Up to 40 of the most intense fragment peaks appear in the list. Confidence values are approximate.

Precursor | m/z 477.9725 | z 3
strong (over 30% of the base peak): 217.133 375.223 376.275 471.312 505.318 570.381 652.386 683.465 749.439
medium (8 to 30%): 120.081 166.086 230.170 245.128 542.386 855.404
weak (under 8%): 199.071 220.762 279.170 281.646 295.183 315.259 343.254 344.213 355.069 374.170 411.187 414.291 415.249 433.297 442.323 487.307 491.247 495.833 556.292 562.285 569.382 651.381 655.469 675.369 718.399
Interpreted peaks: 120.081 is imm F, 217.133 is int. PF-CO, 230.170 is cleaved tag, 245.128 is int. PF, 315.259 is a1, 343.254 is b1, 374.170 is int. PFE, 375.223 is y4++, 376.275 is y1, 414.291 is b2, 471.312 is b3, 487.307 is y2-H2O, 505.318 is y2, 542.386 is a4, 570.381 is b4, 652.386 is y3, 655.469 is a5, 683.465 is b5, 749.439 is y4
Likeliest peptide: (tmt)-LAGVLPFEK(tmt)
Posterior probability: 99%
Also possible: none
Modified residues: a TMT 6/10/11-plex tag on the N-terminus and a TMT 6/10/11-plex tag on K9
Theoretical neutral mass: 1430.8903 Da
Precursor mass error: +3.8 ppm
Intensity explained: 85%
Cleavages seen: 8 of 8
Neutral mass: 1430.896 Da
Residues whose order the peaks leave open: none

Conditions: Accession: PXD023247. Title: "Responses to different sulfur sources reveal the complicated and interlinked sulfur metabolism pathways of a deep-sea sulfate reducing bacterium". This sample is of Oceanidesulfovibrio marinus origin. The sample: run type: fraction series; strain: CS1; material: cells. Proteolysis: trypsin. Fragment spectra were generated by HCD and measured on Q Exactive Plus.